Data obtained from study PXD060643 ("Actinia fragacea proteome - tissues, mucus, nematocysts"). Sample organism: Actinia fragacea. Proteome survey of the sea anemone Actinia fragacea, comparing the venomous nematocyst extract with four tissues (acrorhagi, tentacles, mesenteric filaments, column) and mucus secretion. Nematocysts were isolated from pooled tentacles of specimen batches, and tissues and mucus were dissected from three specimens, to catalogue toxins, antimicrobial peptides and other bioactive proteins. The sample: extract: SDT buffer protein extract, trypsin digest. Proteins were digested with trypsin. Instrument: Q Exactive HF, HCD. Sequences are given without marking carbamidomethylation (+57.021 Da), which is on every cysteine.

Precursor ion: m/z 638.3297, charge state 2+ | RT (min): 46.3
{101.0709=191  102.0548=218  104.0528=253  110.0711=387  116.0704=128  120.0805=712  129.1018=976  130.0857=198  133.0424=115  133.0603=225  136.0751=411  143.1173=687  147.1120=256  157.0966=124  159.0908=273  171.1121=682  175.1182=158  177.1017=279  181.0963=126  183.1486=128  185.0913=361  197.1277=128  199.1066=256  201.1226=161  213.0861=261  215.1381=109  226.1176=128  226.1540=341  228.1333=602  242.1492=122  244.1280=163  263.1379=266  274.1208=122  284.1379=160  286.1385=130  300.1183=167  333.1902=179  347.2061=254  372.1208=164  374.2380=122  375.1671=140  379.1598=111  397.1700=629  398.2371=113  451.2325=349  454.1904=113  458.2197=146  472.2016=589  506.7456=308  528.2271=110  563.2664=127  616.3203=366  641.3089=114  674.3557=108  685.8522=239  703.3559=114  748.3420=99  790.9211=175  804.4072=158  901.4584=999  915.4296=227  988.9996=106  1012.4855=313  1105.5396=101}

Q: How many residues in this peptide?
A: Its length is 12 residues.

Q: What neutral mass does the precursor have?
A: Neutral mass = 2 × (m/z − 1.00728) = 1274.645 Da.

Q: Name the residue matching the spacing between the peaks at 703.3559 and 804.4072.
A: Difference 101.0513, in line with threonine (T) (residue mass 101.0477).

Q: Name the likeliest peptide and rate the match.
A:
#1 GLGFPTEAELNK [99%]

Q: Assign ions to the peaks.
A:
mz,ion
901.4584,y8
129.1018,y1-H2O
120.0805,imm F
143.1173,a2
171.1121,b2
228.1333,b3
451.2325,y8^2
147.1120,y1
102.0548,imm E
130.0857,y1-NH3
244.1280,y2-NH3
804.4072,y7
374.2380,y3
703.3559,y6
641.3089,PTEAEL internal
528.2271,PTEAE internal
1105.5396,y10

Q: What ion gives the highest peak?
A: The signal at m/z 901.4584 is annotated y8: the last 8 residues (PTEAELNK), charge 1+.

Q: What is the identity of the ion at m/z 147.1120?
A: Peak m/z 147.1120 -> y1: the last residue (K), charge 1+.

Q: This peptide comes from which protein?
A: Homer protein homolog 2-like isoform X1 (LOC116294609, A0A6P8HSD5, Actinia tenebrosa), residues 98 to 109.